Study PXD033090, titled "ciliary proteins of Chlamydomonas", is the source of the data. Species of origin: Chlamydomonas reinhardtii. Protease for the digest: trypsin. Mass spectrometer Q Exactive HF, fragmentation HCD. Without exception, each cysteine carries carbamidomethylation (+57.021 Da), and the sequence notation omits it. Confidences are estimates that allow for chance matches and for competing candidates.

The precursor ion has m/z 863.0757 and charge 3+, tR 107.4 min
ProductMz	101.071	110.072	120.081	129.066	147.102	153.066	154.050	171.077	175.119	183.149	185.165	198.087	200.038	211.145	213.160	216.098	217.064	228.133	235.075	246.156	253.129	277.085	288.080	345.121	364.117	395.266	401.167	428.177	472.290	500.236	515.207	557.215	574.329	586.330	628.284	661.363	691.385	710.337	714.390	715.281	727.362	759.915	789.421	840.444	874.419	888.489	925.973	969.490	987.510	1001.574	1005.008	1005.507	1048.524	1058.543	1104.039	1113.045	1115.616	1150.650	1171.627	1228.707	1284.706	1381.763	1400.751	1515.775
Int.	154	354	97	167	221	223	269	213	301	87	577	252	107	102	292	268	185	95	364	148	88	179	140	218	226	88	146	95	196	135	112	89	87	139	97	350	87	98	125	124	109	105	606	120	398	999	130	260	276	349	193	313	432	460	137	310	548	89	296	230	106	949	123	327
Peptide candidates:
1. GASM(+15.99)ESASATCHPLLAICQNPLSR | 99%
Modifications: oxidation on M4; Molecular formula: C105H175N33O37S3; Calculated mass: 2586.1989 Da; Share of listed intensity explained: 54%; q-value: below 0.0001; Protein match: Flagellar associated protein (CHLRE_14g614850v5, A0A2K3CXH6); Protein positions: 471-494; Observed mass: 2586.205 Da
What each peak is:
  101.071 a2
  110.072 imm. H
  129.066 b2
  175.119 y1
  183.149 internal-PL-CO
  198.087 b3-H2O
  211.145 internal-PL
  216.098 b3
  217.064 internal-SM(+15.99)-H2O
  228.133 y4-NH3(2+)
  235.075 internal-SM(+15.99)
  277.085 internal-M(+15.99)E
  345.121 b4-H2O
  364.117 internal-SM(+15.99)E
  395.266 internal-PLLA
  428.177 b5-CH4SO
  472.290 y4
  515.207 b6-CH4SO
  586.330 y5
  691.385 y12(2+)
  714.390 y6
  759.915 y13(2+)
  874.419 y7
  925.973 y16(2+)
  969.490 y17(2+)
  987.510 y8
  1005.008 y18(2+)
  1005.507 y18(2+) iso1
  1048.524 y19(2+)
  1058.543 y9
  1104.039 y20-H2O(2+)
  1113.045 y20(2+)
  1171.627 y10
  1284.706 y11
  1381.763 y12